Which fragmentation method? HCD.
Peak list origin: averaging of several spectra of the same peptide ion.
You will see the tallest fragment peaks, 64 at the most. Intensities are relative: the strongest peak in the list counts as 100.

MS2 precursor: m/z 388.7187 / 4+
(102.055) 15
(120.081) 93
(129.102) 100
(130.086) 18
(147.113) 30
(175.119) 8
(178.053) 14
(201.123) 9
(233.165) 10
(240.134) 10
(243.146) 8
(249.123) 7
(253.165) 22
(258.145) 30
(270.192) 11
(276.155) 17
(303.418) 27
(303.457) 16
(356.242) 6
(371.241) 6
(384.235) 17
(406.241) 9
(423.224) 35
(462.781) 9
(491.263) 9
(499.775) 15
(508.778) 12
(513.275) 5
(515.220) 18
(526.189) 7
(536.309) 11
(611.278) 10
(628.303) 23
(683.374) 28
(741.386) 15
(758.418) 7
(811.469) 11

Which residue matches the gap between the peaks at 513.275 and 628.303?
It works out to 115.028, which fits aspartate (D) (residue mass 115.027).

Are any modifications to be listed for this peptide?
The answer is no.

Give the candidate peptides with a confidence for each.
1) LRNEDIKFLFEK (0.99)

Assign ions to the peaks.
129.10 y1-H2O+
120.08 imm F
423.22 y3+
147.11 y1+
258.15 y2-H2O+
683.37 y5+
628.30 b5+
253.17 b2-NH3+
130.09 y1-NH3+
515.22 internal RNED
276.16 y2+
384.24 b3+
741.39 b6+
499.78 b8-H2O++
102.06 imm E
508.78 b8++
811.47 y6+
270.19 b2+
536.31 y4+
611.28 b5-NH3+
462.78 y7++
406.24 y6++
356.24 a3+
513.28 b4+

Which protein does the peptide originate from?
Probable L,D-transpeptidase YbiS (ybiS, P0AAX8), residues 213 to 224.

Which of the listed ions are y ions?
y1, y2, y3, y4, y5, y6 and y7.

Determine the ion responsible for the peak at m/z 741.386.
The ion b6+ accounts for m/z 741.386: the first 6 residues (LRNEDI), charge 1+.